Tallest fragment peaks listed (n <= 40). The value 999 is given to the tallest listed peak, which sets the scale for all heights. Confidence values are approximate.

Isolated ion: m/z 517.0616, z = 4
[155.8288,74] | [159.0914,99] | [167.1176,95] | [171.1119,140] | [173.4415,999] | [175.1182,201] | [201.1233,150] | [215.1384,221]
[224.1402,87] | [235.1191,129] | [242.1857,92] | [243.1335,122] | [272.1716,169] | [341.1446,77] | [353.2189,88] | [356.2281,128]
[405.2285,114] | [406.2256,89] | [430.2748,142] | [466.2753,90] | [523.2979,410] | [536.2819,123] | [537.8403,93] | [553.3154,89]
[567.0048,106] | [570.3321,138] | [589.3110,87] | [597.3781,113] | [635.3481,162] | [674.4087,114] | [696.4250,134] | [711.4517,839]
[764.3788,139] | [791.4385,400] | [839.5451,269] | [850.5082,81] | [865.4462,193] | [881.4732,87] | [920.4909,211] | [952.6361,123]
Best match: VAVPHGLPENVIKPAIAIAR - probable
Modifications: none
Explained intensity: 36%
Bonds covered: 8 of 19
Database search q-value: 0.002
Protein: Transcription antiterminator, PTS operon regulator (CD630_23280, Q185K2)
Protein's organism: Clostridioides difficile
Residues the ladder does not order: V1-A2, V3-P4, H5-L7, P8-V11, P14-I16, A17-A19
Assignments:
m/z 175.1182: y1
m/z 430.2748: y4
m/z 711.4517: y7
m/z 356.2281: y7++
m/z 839.5451: y8
m/z 952.6361: y9
m/z 696.4250: y13++
m/z 567.0048: y16+++
m/z 171.1119: b2
m/z 674.4087: b7
m/z 597.3781: y6-NH3
m/z 242.1857: a3
m/z 341.1446: PEN internal
m/z 353.2189: PAIA internal

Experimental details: Species: Clostridioides difficile 630. Experimental condition: strain: 630; material: cell lysate; extract: RNA-bait pull-down eluate (streptavidin beads). Digestion enzyme: trypsin. Recorded with HCD fragmentation (instrument: Orbitrap Fusion).